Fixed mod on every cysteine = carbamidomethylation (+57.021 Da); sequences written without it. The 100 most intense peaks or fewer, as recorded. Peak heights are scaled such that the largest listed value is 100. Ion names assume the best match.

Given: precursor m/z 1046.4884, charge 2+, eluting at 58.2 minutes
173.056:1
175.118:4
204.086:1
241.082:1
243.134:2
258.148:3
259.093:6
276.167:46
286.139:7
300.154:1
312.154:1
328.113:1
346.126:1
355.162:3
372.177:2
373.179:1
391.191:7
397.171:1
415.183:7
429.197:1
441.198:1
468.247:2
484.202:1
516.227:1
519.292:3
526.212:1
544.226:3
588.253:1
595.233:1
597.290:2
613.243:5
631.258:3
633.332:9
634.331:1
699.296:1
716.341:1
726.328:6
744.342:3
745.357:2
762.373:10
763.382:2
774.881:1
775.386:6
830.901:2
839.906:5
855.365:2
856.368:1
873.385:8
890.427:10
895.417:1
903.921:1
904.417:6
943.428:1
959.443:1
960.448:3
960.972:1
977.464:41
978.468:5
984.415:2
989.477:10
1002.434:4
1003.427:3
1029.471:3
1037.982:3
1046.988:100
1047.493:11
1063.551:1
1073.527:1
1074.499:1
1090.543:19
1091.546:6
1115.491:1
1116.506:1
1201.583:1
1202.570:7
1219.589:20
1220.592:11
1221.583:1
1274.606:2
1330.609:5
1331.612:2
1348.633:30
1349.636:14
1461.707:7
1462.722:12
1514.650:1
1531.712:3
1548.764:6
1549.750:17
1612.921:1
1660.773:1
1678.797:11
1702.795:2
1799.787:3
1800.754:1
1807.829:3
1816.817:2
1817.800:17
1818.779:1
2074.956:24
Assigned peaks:
173.056  b2
175.118  y1
241.082  internal EE-H2O
243.134  internal LE
258.148  a3
259.093  internal EE
276.167  y2
286.139  b3
300.154  internal GLE
328.113  internal EES-H2O
346.126  internal EES
372.177  internal LEE
391.191  y3
397.171  b4-H2O
415.183  b4
429.197  internal GLEE
516.227  a5
519.292  y4
526.212  b5-H2O
544.226  b5
613.243  b6-H2O
631.258  b6
633.332  y5
634.331  y5 iso1
716.341  a7
726.328  b7-H2O
744.342  b7
745.357  y6-NH3
762.373  y6
763.382  y6 iso1
774.881  y13(2+)
830.901  y14-NH3(2+)
855.365  b8-H2O
856.368  b8-H2O iso1
873.385  b8
890.427  y7
895.417  y15-NH3(2+)
903.921  y15(2+)
959.443  b17(2+)
960.448  y16(2+)
977.464  y8
978.468  y8 iso1
984.415  b9-H2O
1002.434  b9
1037.982  parent-NH3(2+)
1073.527  y9-NH3
1090.543  y9
1091.546  y9 iso1
1115.491  b10
1201.583  y10-H2O
1202.570  y10-NH3
1219.589  y10
1220.592  y10 iso1
1330.609  b12
1331.612  b12 iso1
1348.633  y11
1349.636  y11 iso1
1461.707  y12
1531.712  y13-NH3
1548.764  y13
1660.773  y14-NH3
1799.787  b16-NH3
1816.817  b16
Sequence: DGLEESLEELSQENKDTR, probability 0.99
Monoisotopic mass: 2090.9604 Da
Error: +0.9 ppm
Bond coverage: 16 of 17
From protein: Uncharacterized protein (SMACR_04104, A0A8S8ZM14)
Residues: 307-324
Observed mass: 2090.962 Da
Order not shown by the fragments: D1-G2

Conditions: The sample comes from Sordaria macrospora. Recorded for this sample: strain: R19027 (wild type); genotype: wild type; genome: PRJNA391581; material: mycelium; time: 7 days; medium: BMM liquid medium; method: trypsin digestion, pH 8. The digesting enzyme was trypsin.